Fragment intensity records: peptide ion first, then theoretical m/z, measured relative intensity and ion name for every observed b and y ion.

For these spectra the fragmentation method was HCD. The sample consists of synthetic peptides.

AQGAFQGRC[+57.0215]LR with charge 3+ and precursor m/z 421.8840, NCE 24
* 175.119 -> 9 <y1>
* 200.103 -> 68 <b2>
* 257.124 -> 8 <b3>
* 288.203 -> 1 <y2>
* 302.671 -> 1 <y4^2>
* 328.162 -> 1 <b4>
* 331.182 -> 19 <y5^2>
* 395.211 -> 25 <y6^2>
* 448.234 -> 3 <y3>
* 468.745 -> 46 <y7^2>
* 475.230 -> 1 <b5>
* 504.264 -> 41 <y8^2>
* 532.775 -> 999 <y9^2>
* 596.804 -> 39 <y10^2>

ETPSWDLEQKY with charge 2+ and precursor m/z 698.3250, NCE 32
* 182.081 -> 122 <y1>
* 231.098 -> 177 <b2>
* 310.176 -> 421 <y2>
* 438.235 -> 192 <y3>
* 491.237 -> 16 <y7^2>
* 534.753 -> 8 <y8^2>
* 567.277 -> 161 <y4>
* 583.280 -> 999 <y9^2>
* 633.804 -> 31 <y10^2>
* 680.361 -> 206 <y5>
* 795.388 -> 323 <y6>
* 829.373 -> 15 <b7>
* 958.415 -> 7 <b8>
* 981.468 -> 305 <y7>
* 1068.500 -> 345 <y8>
* 1165.552 -> 309 <y9>

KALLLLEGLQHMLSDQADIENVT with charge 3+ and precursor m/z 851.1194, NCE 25
* 110.071 -> 17 <imm. H>
* 120.066 -> 28 <y1>
* 219.134 -> 66 <y2>
* 333.177 -> 34 <y3>
* 539.392 -> 40 <b5>
* 608.874 -> 42 <b11^2>
* 652.476 -> 23 <b6>
* 674.394 -> 62 <b12^2>
* 730.937 -> 201 <b13^2>
* 774.453 -> 56 <b14^2>
* 831.966 -> 116 <b15^2>
* 895.995 -> 160 <b16^2>
* 931.514 -> 181 <b17^2>
* 951.624 -> 21 <b9>
* 989.027 -> 999 <b18^2>
* 1045.569 -> 323 <b19^2>
* 1110.091 -> 273 <b20^2>
* 1167.112 -> 357 <b21^2>

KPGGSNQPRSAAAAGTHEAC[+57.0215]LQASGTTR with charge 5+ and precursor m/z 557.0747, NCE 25
* 175.119 -> 12 <y1>
* 226.155 -> 13 <b2>
* 261.138 -> 26 <y5^2>
* 276.167 -> 16 <y2>
* 296.656 -> 16 <y6^2>
* 360.685 -> 19 <y7^2>
* 377.214 -> 41 <y3>
* 434.236 -> 231 <y4>
* 521.268 -> 444 <y5>
* 530.269 -> 18 <b17^3>
* 544.258 -> 13 <y16^3>
* 573.284 -> 74 <b18^3>
* 576.299 -> 41 <b12^2>
* 592.305 -> 486 <y6>
* 596.963 -> 269 <b19^3>
* 611.818 -> 71 <b13^2>
* 620.627 -> 133 <y19^3>
* 647.337 -> 12 <b14^2>
* 650.306 -> 999 <b20^3>
* 688.001 -> 271 <b21^3>
* 720.363 -> 58 <y7>
* 726.371 -> 24 <b16^2>
* 730.687 -> 219 <b22^3>
* 754.366 -> 54 <b23^3>
* 1031.498 -> 15 <b21^2>

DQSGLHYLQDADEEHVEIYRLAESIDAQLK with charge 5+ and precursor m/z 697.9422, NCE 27
* 147.113 -> 201 <y1>
* 244.093 -> 999 <b2>
* 260.197 -> 86 <y2>
* 331.125 -> 109 <b3>
* 401.180 -> 47 <b7^2>
* 459.293 -> 138 <y4>
* 521.751 -> 54 <b9^2>
* 550.302 -> 46 <y14^3>
* 574.320 -> 90 <y5>
* 583.324 -> 71 <y15^3>
* 622.354 -> 47 <y11^2>
* 629.011 -> 88 <y16^3>
* 672.025 -> 97 <y17^3>
* 715.039 -> 100 <y18^3>
* 753.381 -> 161 <y19^3>
* 774.436 -> 78 <y7>
* 777.061 -> 244 <y20^3>
* 815.403 -> 589 <y21^3>
* 824.949 -> 217 <y14^2>
* 858.089 -> 169 <y22^3>
* 874.483 -> 166 <y15^2>
* 914.437 -> 120 <b8>

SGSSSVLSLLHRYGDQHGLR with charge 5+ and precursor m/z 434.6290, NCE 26
* 145.061 -> 92 <b2>
* 175.119 -> 92 <y1>
* 232.093 -> 16 <b3>
* 241.645 -> 53 <y4^2>
* 305.675 -> 61 <y5^2>
* 319.125 -> 11 <b4>
* 345.224 -> 81 <y3>
* 406.157 -> 70 <b5>
* 413.543 -> 118 <y10^3>
* 451.237 -> 257 <y11^3>
* 473.230 -> 13 <y8^2>
* 482.283 -> 57 <y4>
* 488.932 -> 278 <y12^3>
* 505.225 -> 36 <b6>
* 517.943 -> 999 <y13^3>
* 551.281 -> 68 <y9^2>
* 555.638 -> 620 <y14^3>
* 588.660 -> 72 <y15^3>
* 610.342 -> 80 <y5>
* 617.671 -> 96 <y16^3>
* 619.810 -> 441 <y10^2>
* 646.682 -> 33 <y17^3>
* 676.353 -> 411 <y11^2>
* 732.895 -> 127 <y12^2>
* 776.411 -> 205 <y13^2>
* 832.953 -> 95 <y14^2>
* 945.454 -> 15 <y8>